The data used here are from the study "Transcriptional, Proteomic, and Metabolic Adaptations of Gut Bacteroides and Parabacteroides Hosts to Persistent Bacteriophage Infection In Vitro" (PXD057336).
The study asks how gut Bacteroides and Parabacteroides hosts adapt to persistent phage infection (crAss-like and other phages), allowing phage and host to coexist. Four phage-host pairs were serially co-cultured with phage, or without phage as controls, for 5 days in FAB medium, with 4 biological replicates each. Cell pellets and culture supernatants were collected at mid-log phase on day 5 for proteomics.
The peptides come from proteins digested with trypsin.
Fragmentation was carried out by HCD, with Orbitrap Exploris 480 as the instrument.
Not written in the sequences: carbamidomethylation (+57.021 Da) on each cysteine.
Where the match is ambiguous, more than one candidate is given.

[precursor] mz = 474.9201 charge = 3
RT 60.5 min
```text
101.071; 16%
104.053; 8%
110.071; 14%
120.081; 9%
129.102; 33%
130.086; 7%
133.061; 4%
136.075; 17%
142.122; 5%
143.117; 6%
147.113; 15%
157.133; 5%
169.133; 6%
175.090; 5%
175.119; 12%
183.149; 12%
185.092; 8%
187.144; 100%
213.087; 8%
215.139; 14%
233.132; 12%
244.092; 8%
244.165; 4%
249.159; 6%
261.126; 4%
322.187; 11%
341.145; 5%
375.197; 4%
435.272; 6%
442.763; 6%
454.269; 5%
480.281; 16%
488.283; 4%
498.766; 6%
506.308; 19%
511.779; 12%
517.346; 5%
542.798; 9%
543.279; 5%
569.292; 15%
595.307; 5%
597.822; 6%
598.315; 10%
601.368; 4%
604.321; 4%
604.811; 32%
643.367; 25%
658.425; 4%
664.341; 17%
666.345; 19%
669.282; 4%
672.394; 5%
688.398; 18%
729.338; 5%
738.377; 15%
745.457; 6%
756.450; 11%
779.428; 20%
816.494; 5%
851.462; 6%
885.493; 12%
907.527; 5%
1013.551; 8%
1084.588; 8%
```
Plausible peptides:
#1 TIAN(+0.98)DKLADYGLK 0.99
Elemental formula: C63H103N15O22; Calculated mass: 1421.7402 Da; Mass error: -1.2 ppm; Intensity explained: 44%; Cleavages seen: 9 of 12; Observed mass: 1421.738 Da; Residues the ladder does not order: T1-I2, Y10-L12
Fragment annotation:
| m/z | ion |
|---|---|
| 187.144 | a2 |
| 129.102 | y1-H2O |
| 604.811 | y11++ |
| 779.428 | y7 |
| 666.345 | y6 |
| 136.075 | immonium Y |
| 480.281 | y4 |
| 147.113 | y1 |
| 569.292 | y10++ |
| 215.139 | b2 |
| 511.779 | y9++ |
| 130.086 | y1-NH3 |
| 907.527 | y8 |
| 454.269 | y8++ |
| 595.307 | y5 |